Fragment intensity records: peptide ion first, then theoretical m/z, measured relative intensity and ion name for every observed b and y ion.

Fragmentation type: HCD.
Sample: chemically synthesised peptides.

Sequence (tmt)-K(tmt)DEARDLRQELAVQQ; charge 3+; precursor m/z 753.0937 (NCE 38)
147.076 = 64 = y1
275.135 = 16 = y2
294.218 = 4 = b1 2+
351.731 = 19 = b2 2+
374.203 = 6 = y3
416.252 = 5 = b3 2+
529.822 = 13 = b5 2+
558.325 = 21 = y5
587.335 = 57 = b6 2+
587.428 = 16 = b1
702.455 = 100 = b2
713.892 = 44 = y12 2+
721.928 = 19 = b8 2+
778.413 = 38 = y13 2+
831.498 = 29 = b3
850.478 = 12 = b10 2+
907.020 = 10 = b11 2+
942.539 = 8 = b12 2+
1084.611 = 31 = y9
1173.663 = 7 = b6

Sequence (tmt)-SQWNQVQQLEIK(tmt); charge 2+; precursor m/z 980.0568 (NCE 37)
317.202 = 38 = b1
376.276 = 100 = y1
445.261 = 73 = b2
489.360 = 65 = y2
618.402 = 46 = y3
631.340 = 34 = b3
731.486 = 36 = y4
745.383 = 53 = b4
859.545 = 24 = y5
873.442 = 84 = b5
972.510 = 48 = b6
987.604 = 34 = y6
1086.672 = 19 = y7
1100.569 = 31 = b7
1214.731 = 9 = y8
1228.627 = 23 = b8
1328.774 = 10 = y9
1341.711 = 12 = b9
1470.754 = 17 = b10
1514.853 = 6 = y10
1583.838 = 5 = b11
1642.911 = 1 = y11

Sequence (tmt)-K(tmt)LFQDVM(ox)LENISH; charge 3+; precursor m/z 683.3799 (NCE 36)
156.077 = 100 = y1
243.109 = 60 = y2
294.218 = 3 = b1 2+
350.760 = 8 = b2 2+
356.193 = 7 = y3
424.294 = 9 = b3 2+
470.236 = 5 = y4
488.323 = 8 = b4 2+
545.837 = 80 = b5 2+
587.428 = 5 = b1
595.371 = 38 = b6 2+
599.278 = 2 = y5
668.889 = 59 = b7 2+
725.431 = 22 = b8 2+
789.952 = 33 = b9 2+
846.973 = 39 = b10 2+
903.515 = 6 = b11 2+
947.031 = 9 = b12 2+
1090.666 = 13 = b5
1189.734 = 7 = b6

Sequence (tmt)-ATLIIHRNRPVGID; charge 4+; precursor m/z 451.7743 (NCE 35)
134.045 = 42 = y1
301.207 = 18 = b1
402.255 = 59 = b2
430.586 = 11 = y11 3+
435.609 = 7 = b9 3+
500.982 = 12 = b11 3+
515.339 = 55 = b3
519.990 = 100 = b12 3+
532.291 = 15 = y9 2+
557.684 = 7 = b13 3+
588.833 = 46 = y10 2+
628.423 = 15 = b4
645.375 = 27 = y11 2+
701.917 = 4 = y12 2+
741.507 = 4 = b5
779.481 = 4 = b12 2+

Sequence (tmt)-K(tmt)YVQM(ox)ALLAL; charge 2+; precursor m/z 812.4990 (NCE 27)
316.223 = 2 = y3
562.831 = 4 = b5 2+
587.428 = 1 = b1
598.349 = 21 = b6 2+
654.891 = 76 = b7 2+
711.433 = 100 = b8 2+
746.952 = 73 = b9 2+
849.560 = 1 = b3
1308.775 = 1 = b7

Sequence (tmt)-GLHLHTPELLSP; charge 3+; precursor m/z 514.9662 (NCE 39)
116.071 = 100 = y1
203.103 = 46 = y2
269.171 = 3 = b3 2+
287.192 = 2 = b1
325.713 = 1 = b4 2+
394.242 = 26 = b5 2+
400.276 = 9 = b2
444.766 = 35 = b6 2+
493.293 = 4 = b7 2+
537.335 = 39 = b3
557.814 = 58 = b8 2+
558.313 = 31 = y5
614.356 = 16 = b9 2+
650.419 = 34 = b4
670.898 = 2 = b10 2+
787.478 = 17 = b5
888.525 = 11 = b6